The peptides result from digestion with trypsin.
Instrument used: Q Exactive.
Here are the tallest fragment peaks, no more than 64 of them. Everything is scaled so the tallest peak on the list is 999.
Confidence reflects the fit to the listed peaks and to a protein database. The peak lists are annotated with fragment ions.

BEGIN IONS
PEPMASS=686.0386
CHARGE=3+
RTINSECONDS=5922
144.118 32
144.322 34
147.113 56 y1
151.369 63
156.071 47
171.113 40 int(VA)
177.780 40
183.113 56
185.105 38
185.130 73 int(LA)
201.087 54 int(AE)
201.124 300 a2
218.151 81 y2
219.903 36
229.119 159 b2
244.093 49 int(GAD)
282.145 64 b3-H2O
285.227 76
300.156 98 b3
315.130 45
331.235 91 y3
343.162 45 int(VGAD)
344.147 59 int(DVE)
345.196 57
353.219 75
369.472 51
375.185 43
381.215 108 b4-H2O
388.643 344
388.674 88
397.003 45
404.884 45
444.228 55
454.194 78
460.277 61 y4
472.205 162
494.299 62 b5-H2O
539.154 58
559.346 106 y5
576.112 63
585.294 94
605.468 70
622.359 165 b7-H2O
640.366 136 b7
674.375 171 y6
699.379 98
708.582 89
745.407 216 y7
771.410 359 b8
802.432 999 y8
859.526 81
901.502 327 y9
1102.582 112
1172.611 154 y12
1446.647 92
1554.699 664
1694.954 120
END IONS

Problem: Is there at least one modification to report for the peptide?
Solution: None.

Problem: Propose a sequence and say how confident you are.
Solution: EVAVLAGMIAAEVGADVEIAK [confident]

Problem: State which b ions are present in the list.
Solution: b2, b3, b7 and b8.

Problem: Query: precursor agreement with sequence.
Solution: The calculated m/z equals 686.0380; accordingly, the error equals +0.9 ppm.